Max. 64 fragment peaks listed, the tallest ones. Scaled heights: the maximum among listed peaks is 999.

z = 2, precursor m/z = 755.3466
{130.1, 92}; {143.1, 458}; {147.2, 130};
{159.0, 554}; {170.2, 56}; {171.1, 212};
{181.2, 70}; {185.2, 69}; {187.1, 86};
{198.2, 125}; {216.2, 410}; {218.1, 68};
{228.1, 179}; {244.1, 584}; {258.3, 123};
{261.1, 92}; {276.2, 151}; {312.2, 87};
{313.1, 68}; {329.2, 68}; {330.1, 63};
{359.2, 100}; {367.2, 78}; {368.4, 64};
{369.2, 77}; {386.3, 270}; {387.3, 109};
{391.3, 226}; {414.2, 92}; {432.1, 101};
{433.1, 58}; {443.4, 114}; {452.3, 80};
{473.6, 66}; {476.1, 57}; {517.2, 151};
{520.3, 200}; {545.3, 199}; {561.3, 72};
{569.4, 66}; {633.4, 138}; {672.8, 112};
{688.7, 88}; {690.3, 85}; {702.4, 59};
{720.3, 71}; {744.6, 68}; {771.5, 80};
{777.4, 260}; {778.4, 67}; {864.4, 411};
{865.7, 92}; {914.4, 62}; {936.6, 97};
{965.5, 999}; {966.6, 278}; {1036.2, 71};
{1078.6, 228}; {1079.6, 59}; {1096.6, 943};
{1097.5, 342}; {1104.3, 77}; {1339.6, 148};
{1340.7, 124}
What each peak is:
y1 +K: 147.2
y2 +E: 276.2
y3 +D: 391.3
y4 +E: 520.3
y5 +L: 633.4
y6 +S: 720.3
y7 +G: 777.4
y8 +S: 864.4
y9 +T: 965.5
y10 +M: 1096.6
y12 +GW: 1339.6
b2 +GI: 171.1
b3 +G: 228.1
b4 +W: 414.2
b5 +M: 545.3
y1-17: 130.1
y2-18: 258.3
y6-18: 702.4
y10-18: 1078.6
a2: 143.1
a4: 386.3
imm W: 159.0
y7 13C: 778.4
y9 13C: 966.6
y10 13C: 1097.5
y12 13C: 1340.7
Possible sequences:
- GIGWMTSGSLEDEK 0.99
Calculated monoisotopic mass: 1508.6817 Da
Error: -2.0 ppm
Intensity explained: 64%
Bond coverage: 12 of 13
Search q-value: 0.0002
Precursor neutral mass: 1508.679 Da
Residues the ladder does not order: G1-I2

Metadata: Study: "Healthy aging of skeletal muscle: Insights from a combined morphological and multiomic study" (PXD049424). The sample material stems from Homo sapiens. Sample conditions: material: skeletal muscle biopsy; clinical group: healthy (no neuromuscular disorder); extract: whole tissue protein lysate, tryptic digest. The digestion used trypsin. Acquisition: HCD on Orbitrap Fusion Lumos. Fragment tolerance: 0.5 m/z.